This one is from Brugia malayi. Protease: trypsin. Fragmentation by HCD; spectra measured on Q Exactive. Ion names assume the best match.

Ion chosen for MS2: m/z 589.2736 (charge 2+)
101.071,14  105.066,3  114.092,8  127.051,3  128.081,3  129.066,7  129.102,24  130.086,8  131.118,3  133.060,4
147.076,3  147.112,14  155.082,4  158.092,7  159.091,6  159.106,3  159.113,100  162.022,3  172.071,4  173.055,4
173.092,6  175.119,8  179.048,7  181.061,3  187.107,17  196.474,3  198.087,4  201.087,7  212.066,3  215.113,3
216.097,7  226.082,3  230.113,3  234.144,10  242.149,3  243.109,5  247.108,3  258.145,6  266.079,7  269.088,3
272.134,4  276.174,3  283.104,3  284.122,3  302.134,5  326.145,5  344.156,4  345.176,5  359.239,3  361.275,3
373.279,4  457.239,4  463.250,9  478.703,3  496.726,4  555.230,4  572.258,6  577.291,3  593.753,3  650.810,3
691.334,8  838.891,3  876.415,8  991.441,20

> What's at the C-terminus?
Lysine, K.

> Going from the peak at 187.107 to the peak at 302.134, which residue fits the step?
The spacing of 115.027 matches aspartate (D), whose residue mass is 115.027.

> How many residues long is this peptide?
The peptide is 11 residues long.

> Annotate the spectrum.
[(101.07, "imm(Q)"), (129.10, "y1-H2O"), (130.09, "y1-NH3"), (147.11, "y1"), (159.11, "a2"), (173.06, "int. DG"), (187.11, "b2"), (198.09, "int. NT-H2O"), (215.11, "int. QN-CO"), (216.10, "int. NT"), (230.11, "int. TQ"), (234.14, "y2"), (243.11, "int. QN"), (284.12, "b3-H2O"), (302.13, "b3"), (326.15, "int. NTQ-H2O"), (344.16, "int. NTQ"), (345.18, "y3-NH3"), (463.25, "y4"), (577.29, "y5"), (691.33, "y6"), (876.42, "y8"), (991.44, "y9")]

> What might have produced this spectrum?
SVDGQNNTQSK
Assignment confidence: 0.99

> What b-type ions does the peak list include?
b2 and b3.

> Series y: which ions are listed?
y1, y2, y4, y5, y6, y8 and y9.

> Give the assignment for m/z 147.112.
It is y1 at m/z 147.112: the last residue (K), charge 1+.

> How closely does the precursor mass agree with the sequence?
Error in ppm: -3.8 (calculated m/z 589.2758).